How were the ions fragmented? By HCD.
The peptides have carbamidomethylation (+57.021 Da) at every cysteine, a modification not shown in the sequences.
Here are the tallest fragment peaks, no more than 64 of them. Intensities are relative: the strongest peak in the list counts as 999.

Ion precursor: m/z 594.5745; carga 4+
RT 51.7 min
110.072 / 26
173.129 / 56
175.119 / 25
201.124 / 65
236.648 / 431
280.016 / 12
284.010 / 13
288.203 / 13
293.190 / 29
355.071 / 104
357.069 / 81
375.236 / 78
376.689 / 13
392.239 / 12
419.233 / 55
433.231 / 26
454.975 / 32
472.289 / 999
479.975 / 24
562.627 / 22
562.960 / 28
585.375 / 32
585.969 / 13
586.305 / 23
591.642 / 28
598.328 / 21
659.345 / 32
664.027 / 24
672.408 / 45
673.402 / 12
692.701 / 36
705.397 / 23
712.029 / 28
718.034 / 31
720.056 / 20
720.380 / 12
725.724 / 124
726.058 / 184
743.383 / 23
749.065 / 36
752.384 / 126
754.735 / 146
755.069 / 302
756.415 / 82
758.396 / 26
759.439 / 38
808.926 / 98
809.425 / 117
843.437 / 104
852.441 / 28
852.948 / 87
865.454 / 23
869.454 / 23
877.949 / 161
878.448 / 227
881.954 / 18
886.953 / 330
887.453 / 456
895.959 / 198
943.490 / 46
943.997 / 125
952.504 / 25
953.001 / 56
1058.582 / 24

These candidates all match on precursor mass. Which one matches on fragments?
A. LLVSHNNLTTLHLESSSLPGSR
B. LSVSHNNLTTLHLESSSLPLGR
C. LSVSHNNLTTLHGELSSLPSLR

LSVSHNNLTTLHGELSSLPSLR, labeled C. Count the b and y ions that match: 2 for A, 12 for B and 25 for C.

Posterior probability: 99%
Labelled peaks: 472.29 = y4 | 887.45 = b17-H2O++ isotope | 236.65 = y4++ | 886.95 = b17-H2O++ | 755.07 = y21+++ isotope | 895.96 = b17++ | 726.06 = y20+++ isotope | 754.74 = y21+++ | 752.38 = b14++ | 725.72 = y20+++ | 809.43 = b15++ isotope | 843.44 = b16-H2O++ | 808.93 = b15++ | 375.24 = y3 | 201.12 = b2 | 173.13 = a2 | 943.49 = b18-H2O++ | 672.41 = y6 | 759.44 = y7 | 692.70 = y19+++ | 585.38 = y5 | 659.35 = b12++ | 293.19 = y5++ | 852.44 = b16++ | 110.07 = imm(H) | 433.23 = b8++ | 175.12 = y1 | 952.50 = b18++ | 1058.58 = y10 | 705.40 = y13++ | 865.45 = b8 | 743.38 = b14-H2O++ | 598.33 = y11++ | 288.20 = y2 | 376.69 = b7++